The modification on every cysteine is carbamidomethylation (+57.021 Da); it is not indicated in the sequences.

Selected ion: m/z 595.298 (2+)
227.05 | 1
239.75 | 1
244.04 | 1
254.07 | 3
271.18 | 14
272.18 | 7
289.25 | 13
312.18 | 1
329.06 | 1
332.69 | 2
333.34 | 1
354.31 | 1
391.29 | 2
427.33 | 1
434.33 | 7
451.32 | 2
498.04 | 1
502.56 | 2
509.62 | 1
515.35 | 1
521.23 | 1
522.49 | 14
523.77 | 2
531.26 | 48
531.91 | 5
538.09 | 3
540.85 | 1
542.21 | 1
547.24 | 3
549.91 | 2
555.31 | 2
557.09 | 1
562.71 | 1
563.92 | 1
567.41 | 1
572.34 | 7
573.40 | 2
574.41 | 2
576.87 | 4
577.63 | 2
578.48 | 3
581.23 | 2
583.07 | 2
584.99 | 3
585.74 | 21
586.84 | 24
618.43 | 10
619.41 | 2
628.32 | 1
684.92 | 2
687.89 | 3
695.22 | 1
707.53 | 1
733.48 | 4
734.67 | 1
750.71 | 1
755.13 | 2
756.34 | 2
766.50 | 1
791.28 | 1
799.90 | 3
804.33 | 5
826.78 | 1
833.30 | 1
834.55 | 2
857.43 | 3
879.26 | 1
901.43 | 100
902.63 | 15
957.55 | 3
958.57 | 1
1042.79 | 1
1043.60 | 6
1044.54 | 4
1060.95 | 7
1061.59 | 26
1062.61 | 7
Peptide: KCPADAITGEK
Probability correct: 99%
Chemical formula: C49H84N14O18S | Intensity explained: 62% | Cleavages seen: 7 of 10 | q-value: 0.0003 | Measured neutral mass: 1188.581 Da | Residues the ladder does not order: P3-A4, G9-K11
Peak labels:
- b2-H2O, 271.18
- b2, 289.25
- y4, 434.33
- b10++ or y10-H2O++, 522.49
- y10++, 531.26
- y5, 547.24
- b5, 572.34
- b5 iso1, 573.40
- y6, 618.43
- y6 iso1, 619.41
- y7, 733.48
- y7 iso1, 734.67
- b8, 857.43
- y9, 901.43
- y9 iso1, 902.63
- y10, 1061.59
- y10 iso1, 1062.61

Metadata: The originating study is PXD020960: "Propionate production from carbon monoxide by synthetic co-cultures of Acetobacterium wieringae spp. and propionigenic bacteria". Organisms in this study: Acetobacterium wieringae and Anaerotignum neopropionicum DSM 3847. Experimental condition: strain: Acetobacterium wieringae strain JM + Anaerotignum neopropionicum DSM 3847; material: cell pellet; treatment: carbon monoxide with 20 mM acetate; medium: basal medium with 1 mM formate, 0.1 g/L yeast extract, 20 mM acetate, CO/N2/CO2 (50:30:20) headspace; time: day 4; extract: SDS lysate, in-gel trypsin digest; fraction: gel slice 1. Digestion protease: trypsin. Acquisition: CID on LTQ Orbitrap. Fragments were measured at unit resolution, so match them within 0.5 m/z.